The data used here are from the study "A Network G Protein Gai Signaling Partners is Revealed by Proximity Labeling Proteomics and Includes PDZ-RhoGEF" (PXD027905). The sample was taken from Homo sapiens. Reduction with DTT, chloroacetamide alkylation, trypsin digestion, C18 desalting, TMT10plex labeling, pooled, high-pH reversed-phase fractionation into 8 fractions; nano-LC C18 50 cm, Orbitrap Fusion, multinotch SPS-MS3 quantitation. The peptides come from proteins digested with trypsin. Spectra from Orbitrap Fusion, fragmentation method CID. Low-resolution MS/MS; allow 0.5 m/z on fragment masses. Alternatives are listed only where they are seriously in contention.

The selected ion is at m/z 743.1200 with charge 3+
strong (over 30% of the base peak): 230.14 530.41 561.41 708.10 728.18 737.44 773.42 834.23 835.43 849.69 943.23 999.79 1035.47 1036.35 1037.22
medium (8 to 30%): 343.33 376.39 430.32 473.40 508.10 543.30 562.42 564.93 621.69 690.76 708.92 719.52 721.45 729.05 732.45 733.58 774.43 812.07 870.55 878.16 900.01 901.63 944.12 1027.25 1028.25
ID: no reliable match
Measured neutral mass: 2226.338 Da